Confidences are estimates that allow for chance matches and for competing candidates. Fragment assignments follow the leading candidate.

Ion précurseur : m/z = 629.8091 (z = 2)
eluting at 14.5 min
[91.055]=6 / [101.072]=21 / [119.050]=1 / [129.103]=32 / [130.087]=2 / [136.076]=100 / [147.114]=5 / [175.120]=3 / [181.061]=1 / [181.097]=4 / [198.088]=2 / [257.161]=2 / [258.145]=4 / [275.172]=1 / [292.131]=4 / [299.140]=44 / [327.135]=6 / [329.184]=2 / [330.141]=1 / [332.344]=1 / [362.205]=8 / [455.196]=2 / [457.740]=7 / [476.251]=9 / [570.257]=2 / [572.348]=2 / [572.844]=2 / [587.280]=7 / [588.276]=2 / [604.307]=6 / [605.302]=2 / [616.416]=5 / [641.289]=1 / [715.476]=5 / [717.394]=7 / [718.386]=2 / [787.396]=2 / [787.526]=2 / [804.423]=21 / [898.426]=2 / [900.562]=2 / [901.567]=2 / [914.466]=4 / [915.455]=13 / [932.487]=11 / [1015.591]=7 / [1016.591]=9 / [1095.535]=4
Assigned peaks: [(147.114, "y1"), (275.172, "y2"), (362.205, "y3"), (476.251, "y4"), (604.307, "y5"), (717.394, "y6"), (804.423, "y7"), (932.487, "y8"), (1095.535, "y9"), (327.135, "b2"), (455.196, "b3"), (129.103, "y1-H2O"), (130.087, "y1-NH3"), (257.161, "y2-H2O"), (258.145, "y2-NH3"), (587.280, "y5-NH3"), (787.396, "y7-NH3"), (914.466, "y8-H2O"), (915.455, "y8-NH3"), (457.740, "y8-H2O 2+"), (299.140, "a2"), (292.131, "internal YQ"), (329.184, "internal QSL"), (330.141, "internal QNS"), (101.072, "immonium Q"), (136.076, "immonium Y")]
Peptide call: YYQSLQNSQK (high, 99%)
Mods: none | Molecular formula: C55H83N15O19 | Theoretical neutral mass: 1257.5990 Da | Cleavages seen: 9 of 9 | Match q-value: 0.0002 | Source protein: PH domain-containing protein DDB_G0275795 (DDB_G0275795, Q1ZXL0) | Protein positions: 217-226 | Taxon: Dictyostelium discoideum

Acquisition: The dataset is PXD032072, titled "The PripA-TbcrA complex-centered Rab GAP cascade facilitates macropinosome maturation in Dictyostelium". Biological source: Dictyostelium discoideum. Digested with trypsin. Acquisition: HCD on Q Exactive.